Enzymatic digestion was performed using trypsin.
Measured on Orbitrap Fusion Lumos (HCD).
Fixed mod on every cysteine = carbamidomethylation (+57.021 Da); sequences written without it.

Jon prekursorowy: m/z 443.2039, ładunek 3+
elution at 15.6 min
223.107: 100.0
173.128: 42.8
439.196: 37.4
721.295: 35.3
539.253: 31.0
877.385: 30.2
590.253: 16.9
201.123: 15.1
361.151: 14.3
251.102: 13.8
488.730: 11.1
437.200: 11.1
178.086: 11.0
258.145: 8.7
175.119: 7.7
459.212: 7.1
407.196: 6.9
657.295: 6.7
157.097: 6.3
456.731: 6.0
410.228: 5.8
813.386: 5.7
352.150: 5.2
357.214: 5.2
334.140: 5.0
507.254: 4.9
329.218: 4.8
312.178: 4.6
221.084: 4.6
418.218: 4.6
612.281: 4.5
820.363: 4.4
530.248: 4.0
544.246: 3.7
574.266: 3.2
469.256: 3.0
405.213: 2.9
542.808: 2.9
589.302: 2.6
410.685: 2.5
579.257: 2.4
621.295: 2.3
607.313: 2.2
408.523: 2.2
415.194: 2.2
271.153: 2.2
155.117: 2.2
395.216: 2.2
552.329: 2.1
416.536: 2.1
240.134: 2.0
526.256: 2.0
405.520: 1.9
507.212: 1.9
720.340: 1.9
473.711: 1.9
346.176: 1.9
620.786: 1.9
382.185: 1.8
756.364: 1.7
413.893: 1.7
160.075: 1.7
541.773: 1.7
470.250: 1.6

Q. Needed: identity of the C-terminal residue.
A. The residue is arginine (R).

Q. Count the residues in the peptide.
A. Number of residues: 11.

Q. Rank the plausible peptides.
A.
1. SYTVGVMMM[+15.9949]HR (98%)

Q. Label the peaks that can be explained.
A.
157.097 → int(VG)
173.128 → int(TV-CO)
175.119 → y(1)+
201.123 → int(TV)
223.107 → a(2)+
240.134 → int(TVG-H2O)
251.102 → b(2)+
258.145 → int(TVG)
312.178 → y(2)+
334.140 → b(3)-H2O+
352.150 → b(3)+
357.214 → int(TVGV)
361.151 → y(5)++
395.216 → y(3)-CH4SO+
407.196 → y(7)-CH4SO++
410.685 → y(6)++
437.200 → precursor-H2O+++
439.196 → y(7)++
456.731 → y(8)-CH4SO++
459.212 → y(3)+
488.730 → y(8)++
507.254 → y(9)-CH4SO++
526.256 → y(4)-CH4SO+
530.248 → y(9)-H2O++
539.253 → y(9)++
589.302 → b(6)-H2O+
590.253 → y(4)+
607.313 → b(6)+
620.786 → y(10)++
657.295 → y(5)-CH4SO+
720.340 → b(7)-H2O+
721.295 → y(5)+
756.364 → y(6)-CH4SO+
813.386 → y(7)-CH4SO+
820.363 → y(6)+
877.385 → y(7)+

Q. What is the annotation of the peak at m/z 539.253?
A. The identity of the m/z 539.253 peak is y(9)++: the last 9 residues (TVGVMMMHR), charge 2+.

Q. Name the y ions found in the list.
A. y1, y2, y3, y4, y5, y6, y7, y8, y9 and y10.

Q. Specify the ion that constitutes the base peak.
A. The peak at m/z 223.107 is assigned to a(2)+, which represents the first 2 residues (SY), charge 1+, minus CO.